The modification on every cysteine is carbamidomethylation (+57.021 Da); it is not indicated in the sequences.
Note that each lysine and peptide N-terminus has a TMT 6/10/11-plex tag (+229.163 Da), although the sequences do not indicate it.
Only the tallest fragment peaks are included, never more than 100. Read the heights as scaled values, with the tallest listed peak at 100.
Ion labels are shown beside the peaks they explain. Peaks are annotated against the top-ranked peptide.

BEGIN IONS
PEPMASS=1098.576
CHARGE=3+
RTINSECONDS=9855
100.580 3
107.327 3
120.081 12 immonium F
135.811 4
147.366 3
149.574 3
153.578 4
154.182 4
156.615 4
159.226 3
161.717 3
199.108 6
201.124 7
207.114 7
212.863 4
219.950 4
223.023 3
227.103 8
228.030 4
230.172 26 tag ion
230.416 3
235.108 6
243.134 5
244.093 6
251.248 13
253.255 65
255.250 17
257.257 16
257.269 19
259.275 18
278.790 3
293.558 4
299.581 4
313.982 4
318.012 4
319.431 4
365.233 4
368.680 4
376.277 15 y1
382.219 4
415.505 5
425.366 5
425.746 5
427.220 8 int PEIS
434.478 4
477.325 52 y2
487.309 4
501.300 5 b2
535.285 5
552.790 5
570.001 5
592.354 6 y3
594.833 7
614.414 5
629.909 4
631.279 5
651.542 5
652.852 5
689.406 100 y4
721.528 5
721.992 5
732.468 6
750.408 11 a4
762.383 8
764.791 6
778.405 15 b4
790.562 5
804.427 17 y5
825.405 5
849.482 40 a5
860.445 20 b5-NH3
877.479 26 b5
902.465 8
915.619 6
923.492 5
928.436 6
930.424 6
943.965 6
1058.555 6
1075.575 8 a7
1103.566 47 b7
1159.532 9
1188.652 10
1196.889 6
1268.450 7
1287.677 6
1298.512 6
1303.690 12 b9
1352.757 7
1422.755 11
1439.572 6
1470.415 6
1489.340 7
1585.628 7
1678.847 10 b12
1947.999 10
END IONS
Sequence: RDNYVPEISFIDQNDIIEVDPDTK 90%
Mods: only the fixed ones
Monoisotopic mass: 3292.6869 Da
Share of listed intensity explained: 45%
From protein: Small ribosomal subunit protein eS17 (MGAL_10B054150, A0A8B6CSI5)
Location: 81-104
Measured neutral mass: 3292.706 Da
Order not fixed by the main ion series: R1-D2, N3-Y4, P6-E7, I8-S9, F10-D12, Q13-V19

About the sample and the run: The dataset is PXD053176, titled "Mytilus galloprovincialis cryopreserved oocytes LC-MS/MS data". The specimen is from Mytilus galloprovincialis. Conditions of this sample: material: oocytes; multiplexed conditions: seawater control, DMSO 1.5 M, ethylene glycol 1.5 M, each cryoprotectant with flash freezing or monitored slow freezing; fraction: 3. The protease used was trypsin. Source instrument: LTQ Orbitrap Elite.